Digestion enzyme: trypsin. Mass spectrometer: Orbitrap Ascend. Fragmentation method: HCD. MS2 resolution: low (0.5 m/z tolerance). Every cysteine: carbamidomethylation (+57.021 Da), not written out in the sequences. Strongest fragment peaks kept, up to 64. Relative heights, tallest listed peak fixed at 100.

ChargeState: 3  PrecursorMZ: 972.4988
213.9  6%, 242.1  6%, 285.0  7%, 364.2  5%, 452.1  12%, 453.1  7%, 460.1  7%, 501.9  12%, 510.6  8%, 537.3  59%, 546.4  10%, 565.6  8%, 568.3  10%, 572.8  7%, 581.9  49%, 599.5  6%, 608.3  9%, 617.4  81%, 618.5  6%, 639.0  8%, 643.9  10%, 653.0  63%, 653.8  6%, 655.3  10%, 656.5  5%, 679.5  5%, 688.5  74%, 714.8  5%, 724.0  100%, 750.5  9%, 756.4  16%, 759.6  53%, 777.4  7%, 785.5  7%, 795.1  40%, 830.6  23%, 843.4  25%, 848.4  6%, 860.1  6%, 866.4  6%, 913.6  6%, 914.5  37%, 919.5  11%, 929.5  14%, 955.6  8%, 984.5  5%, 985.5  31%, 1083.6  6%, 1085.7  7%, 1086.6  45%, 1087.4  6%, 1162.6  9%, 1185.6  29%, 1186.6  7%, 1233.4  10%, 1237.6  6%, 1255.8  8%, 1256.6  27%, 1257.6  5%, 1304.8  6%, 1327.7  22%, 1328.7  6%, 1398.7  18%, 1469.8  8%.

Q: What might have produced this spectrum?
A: {"HLLPTSGAAATAAAAAAAAAAVTAASTSYYGR[Label:13C(6)15N(4)]": "very strong"}

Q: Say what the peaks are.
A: 724.0 = b17^2 | 617.4 = b14^2 | 688.5 = b16^2 | 653.0 = b15^2 | 759.6 = b18^2 | 581.9 = b13^2 | 1086.6 = y10 | 795.1 = b19^2 | 914.5 = y8 | 985.5 = y9 | 1185.6 = y11 | 1256.6 = y12 | 843.4 = y7 | 830.6 = b20^2 | 1327.7 = y13 | 1398.7 = y14 | 756.4 = y6 | 501.9 = b11-H2O^2 | 919.5 = b10 | 655.3 = y5 | 546.4 = b12^2 | 568.3 = y4 | 643.9 = b15-H2O^2 | 750.5 = b18-H2O^2 | 1162.6 = b13 | 1469.8 = y15 | 1186.6 = y11+i | 777.4 = b8 | 848.4 = b9 | 1087.4 = y10+i | 1304.8 = b15 | 242.1 = y2 | 364.2 = b3 | 656.5 = y5+i | 1257.6 = y12+i | 679.5 = b16-H2O^2

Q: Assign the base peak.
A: m/z 724.0 = b17^2; the first 17 residues (HLLPTSGAAATAAAAAA), charge 2+.